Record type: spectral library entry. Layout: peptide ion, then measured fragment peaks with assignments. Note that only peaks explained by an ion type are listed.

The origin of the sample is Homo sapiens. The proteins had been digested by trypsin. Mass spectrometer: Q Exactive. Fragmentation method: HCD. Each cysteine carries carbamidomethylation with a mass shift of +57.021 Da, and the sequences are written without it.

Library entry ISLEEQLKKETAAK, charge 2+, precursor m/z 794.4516
129.102,"90" "y1-H2O"
130.086,"27" "y1-NH3"
147.113,"48" "y1"
173.128,"32" "a2"
201.123,"46" "b2"
218.150,"45" "y2"
240.133,"14" "int(KE-H2O)"
243.133,"17" "int(LE)"
258.144,"11" "int(KE)"
289.186,"20" "y3"
296.197,"39" "b3-H2O"
330.166,"17" "int(SLE)"
390.233,"32" "y4"
443.249,"24" "b4"
459.206,"14" "int(SLEE)"
519.276,"20" "y5"
564.322,"15" "y10-H2O^2+"
573.331,"18" "y10^2+"
628.846,"11" "y11-H2O^2+"
629.361,"21" "y6-H2O"
637.850,"28" "y11^2+"
647.370,"46" "y6"
682.337,"11" "b6-H2O"
685.879,"14" "b12^2+"
694.391,"62" "y12^2+"
700.351,"21" "b6"
721.396,"21" "b13^2+"
728.900,"15" "y13-H2O^2+"
737.907,"100" "y13^2+"
775.466,"50" "y7"
785.446,"61" "precursor-H2O^2+"
813.435,"10" "b7"
888.549,"47" "y8"
1016.607,"32" "y9"
1069.619,"11" "b9"
1127.638,"11" "y10-H2O"
1145.651,"49" "y10"
1198.664,"14" "b10"
1274.691,"36" "y11"
1299.709,"10" "b11"
1370.744,"18" "b12"
1387.772,"16" "y12"
P(correct): 99%

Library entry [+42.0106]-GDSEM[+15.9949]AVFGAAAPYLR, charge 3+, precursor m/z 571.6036
100.040,"5" "b1"
102.055,"4" "imm E"
115.087,"3" "int(AA-CO)"
120.081,"31" "imm F"
143.081,"3" "int(AA)"
175.119,"11" "y1"
191.085,"2" "int(M[+15.9949]A-CO)"
200.103,"5" "int(GAA)"
205.097,"5" "int(FG)"
215.066,"10" "b2"
219.079,"6" "int(M[+15.9949]A)"
233.128,"4" "int(PY-CO)"
261.123,"5" "int(PY)"
271.176,"4" "y2-NH3"
274.103,"6" "a3"
274.663,"29" "y4^2+"
276.134,"4" "int(FGA)"
277.085,"2" "int(EM[+15.9949])"
284.088,"8" "b3-H2O"
288.203,"3" "y2"
302.098,"4" "b3"
310.181,"3" "y5^2+"
318.148,"7" "int(M[+15.9949]AV)"
330.112,"4" "int(EM[+15.9949]A-H2O)"
348.121,"2" "int(EM[+15.9949]A)"
364.116,"5" "int(SEM[+15.9949])"
374.207,"3" "int(PYL)"
413.130,"9" "b4-H2O"
431.141,"10" "b4"
435.155,"4" "int(SEM[+15.9949]A)"
451.266,"10" "y3"
479.144,"3" "int(DSEM[+15.9949])"
531.292,"9" "y4-NH3"
548.318,"100" "y4"
550.181,"2" "a5"
560.165,"16" "b5-H2O"
578.175,"22" "b5"
619.355,"36" "y5"
631.201,"12" "b6-H2O"
649.211,"26" "b6"
690.392,"33" "y6"
730.270,"8" "b7-H2O"
748.279,"13" "b7"
761.428,"10" "y7"
818.450,"34" "y8"
895.349,"3" "b8"
934.357,"3" "b9-H2O"
952.367,"4" "b9"
965.518,"28" "y9"
1064.589,"4" "y10"
1135.627,"3" "y11"
P(correct): 99%

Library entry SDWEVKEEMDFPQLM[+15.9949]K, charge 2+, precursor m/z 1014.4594
120.081,"25" "imm F"
129.102,"67" "y1-H2O"
130.086,"13" "y1-NH3"
147.113,"33" "y1"
159.092,"78" "imm W"
226.119,"39" "int(PQ)"
228.170,"15" "int(VK)"
294.147,"25" "y2"
316.129,"41" "int(WE)"
339.202,"23" "int(PQL)"
389.145,"42" "b3"
407.232,"11" "y3"
415.195,"16" "int(WEV)"
490.191,"20" "a4"
518.188,"100" "b4"
568.346,"27" "y5-CH4SO"
617.255,"28" "b5"
632.343,"43" "y5"
674.329,"14" "y11-CH4SO^2+"
706.329,"8" "y11^2+"
706.831,"13" "y11^2+ isotope"
715.414,"26" "y6-CH4SO"
755.865,"15" "y12^2+"
779.407,"25" "y6"
856.379,"16" "b7-H2O"
874.399,"32" "b7"
913.426,"16" "y14^2+"
961.475,"17" "y8-CH4SO"
982.458,"42" "precursor-CH4SO^2+"
1003.429,"17" "b8"
1090.524,"26" "y9-CH4SO"
1154.505,"22" "y9"
1219.566,"30" "y10-CH4SO"
1249.505,"24" "b10"
1283.565,"33" "y10"
1347.659,"39" "y11-CH4SO"
1396.569,"17" "b11"
1411.656,"34" "y11"
1446.717,"16" "y12-CH4SO"
1510.720,"14" "y12"
P(correct): 99%

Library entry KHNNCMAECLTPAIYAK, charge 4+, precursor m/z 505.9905
102.055,"6" "imm E"
104.053,"7" "imm M"
110.071,"6" "imm H"
129.102,"22" "y1-H2O"
130.086,"8" "y1-NH3"
133.043,"29" "imm C(cam)"
136.075,"19" "imm Y"
141.102,"11" "int(PA-CO)"
147.113,"14" "y1"
169.097,"29" "int(PA)"
200.139,"3" "y2-H2O"
201.087,"5" "int(AE)"
215.138,"6" "int(LT)"
218.150,"13" "y2"
266.161,"4" "b2"
282.181,"25" "int(PAI)"
290.080,"8" "int(EC)"
327.642,"5" "b5^2+"
331.697,"33" "y6^2+"
348.191,"4" "int(AIY)"
361.117,"7" "int(AEC)"
375.169,"9" "int(CLT)"
381.213,"27" "y3"
393.163,"5" "b6^2+"
420.167,"3" "b7-NH3^2+"
428.681,"14" "b7^2+"
445.244,"12" "int(PAIY)"
453.858,"4" "b11^3+"
484.198,"3" "b8-H2O^2+"
493.202,"28" "b8^2+"
494.296,"14" "y4"
516.280,"10" "int(PAIYA)"
564.706,"3" "b9-NH3^2+"
565.333,"16" "y5"
573.216,"27" "b9^2+"
637.251,"4" "b5-NH3"
654.277,"6" "b5"
662.385,"100" "y6"
763.431,"6" "y7"
785.315,"9" "b6"
856.353,"12" "b7"
985.393,"20" "b8"
1145.422,"5" "b9"
P(correct): 99%